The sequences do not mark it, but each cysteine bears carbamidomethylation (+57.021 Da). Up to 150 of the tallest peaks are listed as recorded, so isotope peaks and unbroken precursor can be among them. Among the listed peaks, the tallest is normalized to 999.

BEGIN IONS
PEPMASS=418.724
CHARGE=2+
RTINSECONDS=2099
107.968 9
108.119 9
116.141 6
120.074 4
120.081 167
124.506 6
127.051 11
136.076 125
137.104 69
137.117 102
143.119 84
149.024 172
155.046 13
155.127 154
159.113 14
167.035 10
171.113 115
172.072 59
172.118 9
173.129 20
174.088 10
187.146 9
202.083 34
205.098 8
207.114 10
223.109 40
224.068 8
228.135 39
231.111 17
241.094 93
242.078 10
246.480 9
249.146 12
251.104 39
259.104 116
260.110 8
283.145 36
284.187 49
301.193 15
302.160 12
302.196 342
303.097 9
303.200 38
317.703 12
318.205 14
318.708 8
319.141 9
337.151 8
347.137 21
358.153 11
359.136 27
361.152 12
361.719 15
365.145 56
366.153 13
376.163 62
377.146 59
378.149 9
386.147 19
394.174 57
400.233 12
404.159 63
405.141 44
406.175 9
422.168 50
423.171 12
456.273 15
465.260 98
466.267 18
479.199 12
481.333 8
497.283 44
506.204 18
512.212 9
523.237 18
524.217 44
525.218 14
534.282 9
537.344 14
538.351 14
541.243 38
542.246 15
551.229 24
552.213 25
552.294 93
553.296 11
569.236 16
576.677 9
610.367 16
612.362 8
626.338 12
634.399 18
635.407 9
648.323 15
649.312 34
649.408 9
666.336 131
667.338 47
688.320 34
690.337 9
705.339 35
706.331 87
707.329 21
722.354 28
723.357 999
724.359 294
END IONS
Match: IGNSYFK(+8.01)
Conf.: high, 99%
Modified residues: a heavy SILAC label on K7
Elemental formula: C33[13C]6H57N7[15N]2O11
Explained intensity: 70%
From protein: Stress-induced-phosphoprotein 1 (STIP1, P31948)
Protein's organism: Homo sapiens
What each peak is:
- 120.081: imm. F
- 136.076: imm. Y
- 137.117: y1-H2O
- 143.119: a2
- 155.127: y1
- 171.113: b2
- 172.072: internal-GN
- 172.118: b2 isotope
- 174.088: internal-NS-CO
- 202.083: internal-NS
- 223.109: internal-SY-CO
- 241.094: internal-GNS-H2O
- 251.104: internal-SY
- 259.104: internal-GNS
- 260.110: internal-GNS isotope
- 284.187: y2-H2O
- 302.196: y2
- 303.200: y2 isotope
- 347.137: internal-NSY-H2O
- 365.145: internal-NSY
- 422.168: internal-GNSY
- 423.171: internal-GNSY isotope
- 465.260: y3
- 466.267: y3 isotope
- 512.212: internal-NSYF
- 534.282: y4-H2O
- 552.294: y4
- 553.296: y4 isotope
- 648.323: y5-H2O
- 649.312: y5-NH3
- 666.336: y5
- 667.338: y5 isotope
- 706.331: y6-NH3
- 707.329: y6-NH3 isotope
- 723.357: y6
- 724.359: y6 isotope

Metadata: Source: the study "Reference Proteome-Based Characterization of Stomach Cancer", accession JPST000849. The sample material stems from Homo sapiens. Sample details: strain: SNU-5; material: cells; health: stomach cancer; fraction: fraction 7. Protease: trypsin. Instrument = Q Exactive; fragmentation = HCD.